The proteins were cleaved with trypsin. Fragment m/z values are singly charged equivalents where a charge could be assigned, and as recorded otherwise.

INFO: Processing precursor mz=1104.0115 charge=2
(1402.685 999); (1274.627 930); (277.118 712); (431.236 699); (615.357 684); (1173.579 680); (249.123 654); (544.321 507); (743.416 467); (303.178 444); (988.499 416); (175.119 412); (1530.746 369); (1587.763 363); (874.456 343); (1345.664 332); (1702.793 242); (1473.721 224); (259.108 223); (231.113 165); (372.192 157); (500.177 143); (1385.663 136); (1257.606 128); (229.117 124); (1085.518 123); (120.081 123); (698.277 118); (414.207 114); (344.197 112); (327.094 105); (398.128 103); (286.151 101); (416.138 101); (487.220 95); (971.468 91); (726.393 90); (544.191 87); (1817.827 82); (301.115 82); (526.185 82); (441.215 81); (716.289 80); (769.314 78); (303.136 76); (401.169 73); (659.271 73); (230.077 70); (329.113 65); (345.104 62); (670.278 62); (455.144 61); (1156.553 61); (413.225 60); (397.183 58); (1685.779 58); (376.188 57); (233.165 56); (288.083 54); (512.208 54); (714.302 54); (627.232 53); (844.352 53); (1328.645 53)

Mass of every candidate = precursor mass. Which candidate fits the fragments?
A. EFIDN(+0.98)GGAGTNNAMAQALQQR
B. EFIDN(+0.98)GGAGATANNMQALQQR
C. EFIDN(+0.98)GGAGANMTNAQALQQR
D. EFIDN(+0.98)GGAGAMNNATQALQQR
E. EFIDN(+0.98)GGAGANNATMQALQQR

Which one? B, EFIDN(+0.98)GGAGATANNMQALQQR. Matching b and y ions: 14 for A, 18 for B, 15 for C, 15 for D and 16 for E.

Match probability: 99%
Peaks accounted for: 120.08 is Imm-F, 175.12 is y_1, 229.12 is int(ID), 230.08 is int(N(+0.98)GG), 249.12 is a_2, 259.11 is b_2-H2O, 277.12 is b_2, 286.15 is y_2-NH3, 288.08 is int(DN(+0.98)G), 301.12 is int(N(+0.98)GGA), 303.18 is y_2, 345.10 is int(DN(+0.98)GG), 372.19 is b_3-H2O, 376.19 is int(FID), 401.17 is int(IDN(+0.98)G), 413.23 is y_3-H2O, 414.21 is y_3-NH3, 431.24 is y_3, 487.22 is b_4-H2O, 544.32 is y_4, 615.36 is y_5, 659.27 is b_6-H2O, 716.29 is b_7-H2O, 726.39 is y_6-NH3, 743.42 is y_6, 844.35 is b_9-H2O, 874.46 is y_7, 971.47 is y_8-NH3, 988.50 is y_8, 1085.52 is y_9-NH3, 1156.55 is y_10-NH3, 1173.58 is y_10, 1257.61 is y_11-NH3, 1274.63 is y_11, 1328.65 is y_12-NH3, 1345.66 is y_12, 1385.66 is y_13-NH3, 1402.69 is y_13, 1473.72 is y_14, 1530.75 is y_15, 1587.76 is y_16, 1685.78 is y_17-NH3, 1702.79 is y_17, 1817.83 is y_18